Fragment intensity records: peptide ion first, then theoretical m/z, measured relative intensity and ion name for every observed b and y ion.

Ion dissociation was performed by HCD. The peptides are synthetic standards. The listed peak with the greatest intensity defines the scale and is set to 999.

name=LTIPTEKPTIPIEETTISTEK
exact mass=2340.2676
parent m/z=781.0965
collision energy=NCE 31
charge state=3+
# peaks
[1247.637,999] y11
[1037.500,949] y9
[1007.533,649] y18^2
[624.322,609] y11^2
[1558.821,609] y14
[215.139,599] b2
[464.235,500] y4
[908.457,400] y8
[779.415,370] y7
[1150.584,260] y10
[678.367,220] y6
[1094.646,200] b10
[577.319,150] y5
[377.203,120] y3
[843.962,120] y15^2
[880.514,110] b8
[147.113,100] y1
[981.562,100] b9
[655.366,70] b6
[1064.075,60] y19^2
[276.155,50] y2
[779.914,50] y14^2
[1114.599,50] y20^2
[1461.768,50] y13
[959.007,40] y17^2
[596.353,30] b11^2
$$$$

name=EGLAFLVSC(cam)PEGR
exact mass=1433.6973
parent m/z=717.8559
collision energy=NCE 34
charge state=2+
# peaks
[804.367,999] y7
[705.298,889] y6
[917.451,889] y8
[1064.519,669] y9
[1135.556,350] y10
[300.155,290] b3
[187.071,270] b2
[458.236,220] y4
[232.140,200] y2
[618.266,200] y5
[371.193,90] b4
[175.119,80] y1
[518.261,50] b5
[631.345,30] b6
[459.229,10] y8^2
$$$$

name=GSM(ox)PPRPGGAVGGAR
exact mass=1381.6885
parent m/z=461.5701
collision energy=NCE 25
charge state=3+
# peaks
[546.307,999] y12^2
[497.781,70] y11^2
[292.096,40] b3
[619.825,40] y13^2
[360.199,20] y4
$$$$

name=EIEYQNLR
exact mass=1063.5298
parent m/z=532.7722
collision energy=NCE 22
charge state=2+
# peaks
[530.305,999] y4
[822.410,999] y6
[693.368,949] y5
[402.246,729] y3
[243.134,390] b2
[347.188,310] y5^2
[411.709,260] y6^2
[175.119,230] y1
[288.203,200] y2
[372.177,140] b3
[468.251,60] y7^2
[265.656,40] y4^2
[535.240,30] b4
[663.298,10] b5
$$$$

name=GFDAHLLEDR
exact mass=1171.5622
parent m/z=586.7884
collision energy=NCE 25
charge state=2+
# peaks
[645.357,999] y5
[484.743,859] y8^2
[532.273,789] y4
[427.230,779] y7^2
[782.416,709] y6
[641.304,619] b6
[290.146,579] y2
[391.711,519] y6^2
[528.220,509] b5
[320.124,480] b3
[175.119,370] y1
[883.431,350] b8
[968.480,350] y8
[419.188,320] y3
[998.458,290] b9
[853.453,240] y7
[754.388,230] b7
[205.097,160] b2
[558.278,110] y9^2
[391.161,100] b4
$$$$

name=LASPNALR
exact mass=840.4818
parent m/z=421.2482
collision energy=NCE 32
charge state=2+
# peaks
[657.368,999] y6
[570.336,729] y5
[728.405,579] y7
[185.128,440] b2
[285.672,440] y5^2
[473.283,380] y4
[359.240,190] y3
[175.119,160] y1
[329.188,100] y6^2
[272.160,90] b3
[288.203,70] y2
[483.256,30] b5
$$$$

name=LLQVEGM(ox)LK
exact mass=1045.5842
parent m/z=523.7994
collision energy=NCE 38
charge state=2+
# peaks
[593.296,999] y5
[692.365,956] y6
[464.254,901] y4
[227.175,467] b2
[260.197,445] y2
[820.423,358] y7
[147.113,304] y1
[355.234,228] b3
[407.232,163] y3
[933.507,109] y8
[410.715,33] y7^2
$$$$

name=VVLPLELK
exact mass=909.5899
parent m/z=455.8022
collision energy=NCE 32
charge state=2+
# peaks
[599.376,999] y5
[712.460,739] y6
[199.144,689] b2
[300.192,190] y5^2
[260.197,140] y2
[389.239,120] y3
[502.324,120] y4
[811.529,120] y7
[147.113,50] y1
[356.734,40] y6^2
[312.228,20] b3
$$$$